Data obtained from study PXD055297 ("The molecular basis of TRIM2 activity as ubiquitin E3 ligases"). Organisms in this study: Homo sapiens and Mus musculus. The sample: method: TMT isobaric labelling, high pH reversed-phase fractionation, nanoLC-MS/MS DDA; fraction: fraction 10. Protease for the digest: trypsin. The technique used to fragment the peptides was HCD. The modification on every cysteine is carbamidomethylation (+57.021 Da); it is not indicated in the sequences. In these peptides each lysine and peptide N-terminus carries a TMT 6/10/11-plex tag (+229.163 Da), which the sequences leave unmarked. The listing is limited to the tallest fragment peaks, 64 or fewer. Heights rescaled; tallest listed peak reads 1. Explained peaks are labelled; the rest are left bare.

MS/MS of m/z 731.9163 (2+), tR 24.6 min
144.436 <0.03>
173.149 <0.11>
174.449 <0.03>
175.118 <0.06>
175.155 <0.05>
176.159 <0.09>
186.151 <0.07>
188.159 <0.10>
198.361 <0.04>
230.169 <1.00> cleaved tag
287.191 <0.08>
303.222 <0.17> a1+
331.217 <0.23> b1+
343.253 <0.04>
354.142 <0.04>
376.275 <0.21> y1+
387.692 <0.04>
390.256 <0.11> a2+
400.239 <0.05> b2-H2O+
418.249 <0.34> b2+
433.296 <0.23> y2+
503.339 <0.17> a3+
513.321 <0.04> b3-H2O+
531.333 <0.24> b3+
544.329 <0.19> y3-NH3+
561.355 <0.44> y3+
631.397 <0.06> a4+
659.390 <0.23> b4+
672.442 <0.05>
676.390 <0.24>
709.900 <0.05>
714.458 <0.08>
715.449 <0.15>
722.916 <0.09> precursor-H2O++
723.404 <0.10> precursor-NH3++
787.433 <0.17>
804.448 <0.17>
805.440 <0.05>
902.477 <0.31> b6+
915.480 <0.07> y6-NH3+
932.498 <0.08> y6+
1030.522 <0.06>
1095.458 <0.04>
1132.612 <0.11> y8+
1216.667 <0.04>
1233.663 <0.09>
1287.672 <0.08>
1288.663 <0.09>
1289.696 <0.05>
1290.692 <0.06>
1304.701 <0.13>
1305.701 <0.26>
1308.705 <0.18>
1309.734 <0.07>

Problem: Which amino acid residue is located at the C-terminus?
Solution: Residue: lysine (K).

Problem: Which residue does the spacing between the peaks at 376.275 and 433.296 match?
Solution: Delta = 57.021; match: glycine (G) (residue mass 57.021).

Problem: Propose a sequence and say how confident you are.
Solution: TSLQQDQGK (99%)

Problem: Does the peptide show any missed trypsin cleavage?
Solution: The peptide contains none.